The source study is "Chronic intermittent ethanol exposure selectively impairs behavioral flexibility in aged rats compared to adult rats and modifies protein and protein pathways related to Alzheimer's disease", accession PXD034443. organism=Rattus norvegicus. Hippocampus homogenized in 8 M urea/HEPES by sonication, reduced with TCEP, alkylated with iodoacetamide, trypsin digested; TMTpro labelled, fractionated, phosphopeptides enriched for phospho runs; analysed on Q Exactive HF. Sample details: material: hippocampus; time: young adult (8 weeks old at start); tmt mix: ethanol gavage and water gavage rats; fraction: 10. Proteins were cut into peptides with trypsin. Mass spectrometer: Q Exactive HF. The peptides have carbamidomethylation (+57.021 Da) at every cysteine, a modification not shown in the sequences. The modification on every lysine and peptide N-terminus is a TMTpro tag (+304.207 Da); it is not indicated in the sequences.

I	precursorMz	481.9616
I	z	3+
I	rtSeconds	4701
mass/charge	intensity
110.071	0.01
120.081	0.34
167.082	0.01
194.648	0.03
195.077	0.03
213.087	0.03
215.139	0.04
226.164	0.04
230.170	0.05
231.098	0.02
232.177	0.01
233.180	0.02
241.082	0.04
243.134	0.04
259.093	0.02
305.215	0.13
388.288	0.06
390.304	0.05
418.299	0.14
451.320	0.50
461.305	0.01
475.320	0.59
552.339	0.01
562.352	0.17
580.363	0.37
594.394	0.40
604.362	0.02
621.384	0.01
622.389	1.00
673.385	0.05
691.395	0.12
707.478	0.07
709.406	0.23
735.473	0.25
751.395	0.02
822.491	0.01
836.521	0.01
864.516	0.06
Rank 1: LGFLEEK
How sure: 99%
PTMs: only the fixed ones
Elemental formula: C55[13C]14H112N10[15N]4O18
Calculated mass: 1442.8630 Da
Precursor error: -0.0 ppm
Source protein: A-type potassium channel modulatory protein DPP6 (Dpp6, P46101)
Residues: 674-680
Species: Rattus norvegicus
Order not shown by the fragments: none
Ions assigned:
| m/z | ion |
|---|---|
| 451.320 | y1 |
| 226.164 | y1(2+) |
| 580.363 | y2 |
| 709.406 | y3 |
| 822.491 | y4 |
| 418.299 | b1 |
| 475.320 | b2 |
| 622.389 | b3 |
| 735.473 | b4 |
| 864.516 | b5 |
| 562.352 | y2-18 |
| 691.395 | y3-18 |
| 390.304 | a1 |
| 594.394 | a3 |
| 707.478 | a4 |
| 836.521 | a5 |
| 215.139 | internal LE-28 |
| 231.098 | internal EE-28 |
| 241.082 | internal EE-18 |
| 243.134 | internal LE |
| 259.093 | internal EE |
| 120.081 | imm. F |
| 305.215 | whole tag |